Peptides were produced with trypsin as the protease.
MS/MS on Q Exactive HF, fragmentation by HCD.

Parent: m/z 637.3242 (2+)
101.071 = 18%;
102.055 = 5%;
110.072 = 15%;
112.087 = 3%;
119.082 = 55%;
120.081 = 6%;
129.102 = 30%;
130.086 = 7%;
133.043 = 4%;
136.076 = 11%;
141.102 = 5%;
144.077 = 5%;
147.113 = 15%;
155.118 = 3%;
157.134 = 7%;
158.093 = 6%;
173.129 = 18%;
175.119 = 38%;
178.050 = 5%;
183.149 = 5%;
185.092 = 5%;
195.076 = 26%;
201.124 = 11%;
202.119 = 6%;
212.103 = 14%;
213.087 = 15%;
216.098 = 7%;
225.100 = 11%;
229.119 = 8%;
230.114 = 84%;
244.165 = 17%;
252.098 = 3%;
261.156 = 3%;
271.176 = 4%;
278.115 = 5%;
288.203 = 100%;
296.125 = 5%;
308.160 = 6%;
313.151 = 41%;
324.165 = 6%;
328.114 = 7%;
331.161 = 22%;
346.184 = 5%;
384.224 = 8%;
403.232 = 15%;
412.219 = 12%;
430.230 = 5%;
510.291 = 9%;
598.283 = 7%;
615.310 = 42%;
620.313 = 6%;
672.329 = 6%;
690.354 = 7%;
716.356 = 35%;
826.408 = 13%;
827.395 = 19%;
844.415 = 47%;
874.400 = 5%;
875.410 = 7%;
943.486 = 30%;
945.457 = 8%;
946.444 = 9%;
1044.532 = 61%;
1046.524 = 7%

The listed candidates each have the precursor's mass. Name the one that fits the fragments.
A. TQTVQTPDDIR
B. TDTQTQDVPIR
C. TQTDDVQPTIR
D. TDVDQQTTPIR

(A)

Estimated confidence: 99%
Peak labels:
- 101.071: immonium Q
- 112.087: immonium R-NH3
- 158.093: y1-NH3
- 173.129: internal TV-CO
- 175.119: y1
- 201.124: internal TV
- 202.119: a2
- 212.103: b2-H2O
- 213.087: b2-NH3
- 229.119: internal DI
- 230.114: b2
- 271.176: y2-NH3
- 288.203: y2
- 308.160: y5^2
- 313.151: b3-H2O
- 328.114: internal PDD
- 331.161: b3
- 403.232: y3
- 412.219: b4-H2O
- 430.230: b4
- 598.283: y5-NH3
- 615.310: y5
- 716.356: y6
- 826.408: y7-H2O
- 827.395: y7-NH3
- 844.415: y7
- 943.486: y8
- 1044.532: y9